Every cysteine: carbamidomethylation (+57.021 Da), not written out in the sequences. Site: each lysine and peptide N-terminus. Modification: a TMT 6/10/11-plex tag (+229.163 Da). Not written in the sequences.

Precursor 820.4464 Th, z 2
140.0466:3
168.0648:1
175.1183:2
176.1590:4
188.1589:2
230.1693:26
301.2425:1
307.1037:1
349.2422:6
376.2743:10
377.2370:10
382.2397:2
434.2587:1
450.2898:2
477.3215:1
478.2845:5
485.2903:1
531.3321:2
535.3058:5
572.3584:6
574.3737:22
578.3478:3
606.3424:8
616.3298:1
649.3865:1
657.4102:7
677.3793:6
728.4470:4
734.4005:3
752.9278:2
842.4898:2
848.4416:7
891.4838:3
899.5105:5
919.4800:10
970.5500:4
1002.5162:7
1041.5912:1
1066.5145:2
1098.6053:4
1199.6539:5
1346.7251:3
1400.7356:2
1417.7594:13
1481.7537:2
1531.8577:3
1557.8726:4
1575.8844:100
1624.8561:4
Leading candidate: FTGAAGNAM(+15.99)PTK
Match confidence: high
Close rivals: -
Modified residues: oxidation on M9 | Elemental formula: C66[13C]8H120N16[15N]2O21S | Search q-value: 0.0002 | Neutral mass: 1638.878 Da | Residues whose order the peaks leave open: none
Peak identities:
140.0466:3 <none>
168.0648:1 <none>
175.1183:2 <none>
176.1590:4 <none>
188.1589:2 <none>
230.1693:26 <tag ion>
301.2425:1 <none>
307.1037:1 <none>
349.2422:6 <a1>
376.2743:10 <y1>
377.2370:10 <b1>
382.2397:2 <none>
434.2587:1 <none>
450.2898:2 <a2>
477.3215:1 <y2>
478.2845:5 <b2>
485.2903:1 <none>
531.3321:2 <none>
535.3058:5 <b3>
572.3584:6 <none>
574.3737:22 <y3>
578.3478:3 <a4>
606.3424:8 <b4>
616.3298:1 <none>
649.3865:1 <a5>
657.4102:7 <y4-CH4SO>
677.3793:6 <b5>
728.4470:4 <y5-CH4SO>
734.4005:3 <b6>
752.9278:2 <none>
842.4898:2 <y6-CH4SO>
848.4416:7 <b7>
891.4838:3 <a8>
899.5105:5 <y7-CH4SO>
919.4800:10 <b8>
970.5500:4 <y8-CH4SO>
1002.5162:7 <b9-CH4SO>
1041.5912:1 <y9-CH4SO>
1066.5145:2 <b9>
1098.6053:4 <y10-CH4SO>
1199.6539:5 <y11-CH4SO>
1346.7251:3 <none>
1400.7356:2 <none>
1417.7594:13 <none>
1481.7537:2 <none>
1531.8577:3 <none>
1557.8726:4 <none>
1575.8844:100 <none>
1624.8561:4 <none>

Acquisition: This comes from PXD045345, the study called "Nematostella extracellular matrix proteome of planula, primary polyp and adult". This sample is of Nematostella vectensis origin. Conditions of this sample: material: decellularized mesoglea (extracellular matrix). Enzyme: trypsin. Instrument: Q Exactive.